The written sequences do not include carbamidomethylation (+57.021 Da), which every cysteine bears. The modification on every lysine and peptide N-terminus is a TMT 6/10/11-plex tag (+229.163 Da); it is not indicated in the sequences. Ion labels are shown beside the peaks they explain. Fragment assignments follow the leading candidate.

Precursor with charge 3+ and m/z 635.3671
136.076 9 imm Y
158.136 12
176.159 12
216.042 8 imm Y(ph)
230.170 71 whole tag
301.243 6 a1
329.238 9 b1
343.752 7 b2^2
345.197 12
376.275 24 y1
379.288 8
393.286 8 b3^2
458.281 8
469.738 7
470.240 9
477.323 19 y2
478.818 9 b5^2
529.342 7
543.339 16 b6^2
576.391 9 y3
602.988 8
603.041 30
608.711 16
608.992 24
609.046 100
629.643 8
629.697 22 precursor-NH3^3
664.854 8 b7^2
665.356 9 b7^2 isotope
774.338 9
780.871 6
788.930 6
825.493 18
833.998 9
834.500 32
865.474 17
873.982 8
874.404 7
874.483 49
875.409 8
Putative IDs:
  VKVGNEY[+79.9663]VTK, probability 0.99
PTMs: phosphorylation on Y7; Theoretical neutral mass: 1903.0789 Da; Matched intensity: 35%; Cleavages seen: 8 of 9; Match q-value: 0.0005; Observed mass: 1903.079 Da

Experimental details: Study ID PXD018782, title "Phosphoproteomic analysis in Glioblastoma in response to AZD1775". The sample is from Homo sapiens. Experimental condition: strain: patient-derived xenograft line GBM84; material: glioblastoma xenograft tumour tissue; health: glioblastoma; method: TMT10plex labelling. Proteins were digested with trypsin. How were the ions fragmented? By HCD.